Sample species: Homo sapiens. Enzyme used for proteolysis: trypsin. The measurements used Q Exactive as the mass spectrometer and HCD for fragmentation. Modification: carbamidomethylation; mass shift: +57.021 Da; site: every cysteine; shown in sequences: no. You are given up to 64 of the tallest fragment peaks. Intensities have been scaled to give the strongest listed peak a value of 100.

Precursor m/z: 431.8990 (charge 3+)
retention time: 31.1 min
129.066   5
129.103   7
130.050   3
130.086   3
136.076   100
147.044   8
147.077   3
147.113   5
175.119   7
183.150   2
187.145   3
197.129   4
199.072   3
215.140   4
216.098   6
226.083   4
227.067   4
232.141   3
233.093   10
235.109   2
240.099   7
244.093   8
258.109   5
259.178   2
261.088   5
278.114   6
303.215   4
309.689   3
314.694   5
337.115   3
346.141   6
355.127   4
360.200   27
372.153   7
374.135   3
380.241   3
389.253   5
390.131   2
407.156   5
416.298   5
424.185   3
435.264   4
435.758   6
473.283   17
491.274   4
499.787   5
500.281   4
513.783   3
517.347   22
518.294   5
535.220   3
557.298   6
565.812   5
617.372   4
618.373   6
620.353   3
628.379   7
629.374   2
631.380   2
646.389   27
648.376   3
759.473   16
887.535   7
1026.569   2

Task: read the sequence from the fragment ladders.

The precursor's neutral mass is 1292.675 Da, given m/z 431.8990 and charge 3+.

Reading from the C-terminal end, the y series starts at water plus a proton (19.018):
y1 147.113: +128.095 = K
y2 303.215: +156.102 = R
y3 416.298: +113.083 = L/I
y4 517.347: +101.049 = T
y5 646.389: +129.042 = E
y6 759.473: +113.084 = L/I
y7 887.535: +128.062 = Q
Difference between MH+ and the last y ion: 406.15 = an unassigned stretch

Reading the b ions from the N-terminus, with a proton (1.007) as the start:
b2 278.114: +277.107 = a gap that fits N + Y (order open)
b3 407.156: +129.042 = E
b4 535.220: +128.064 = Q

Result: (277.107 Da)EQLETLRK, incomplete where a mass is shown. Mass does not tell L from I, so L stands for either.

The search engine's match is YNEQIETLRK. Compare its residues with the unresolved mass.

277.107 = YN (calculated 277.106)
Total: 1292.672 Da calculated, 1292.675 Da from the precursor.

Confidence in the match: very high, 99%
Fragment assignments:
y1-H2O	129.103
y1-NH3	130.086
Imm-Y	136.076
y1	147.113
internal TL-CO	187.145
internal TL-H2O	197.129
internal TL	215.140
internal NE-CO	216.098
internal NE-H2O	226.083
internal EQ-H2O	240.099
internal NE	244.093
internal EQ	258.109
y4(2+)	259.178
b2-NH3	261.088
b2	278.114
y2	303.215
y5-H2O(2+)	314.694
internal NEQ	372.153
y6(2+)	380.241
b3-NH3	390.131
b3	407.156
y3	416.298
y7-H2O(2+)	435.264
y7-NH3(2+)	435.758
y8-H2O(2+)	499.787
y8-NH3(2+)	500.281
y4	517.347
b4	535.220
y9-NH3(2+)	557.298
y9(2+)	565.812
y5-H2O	628.379
y5	646.389
y6	759.473
y7	887.535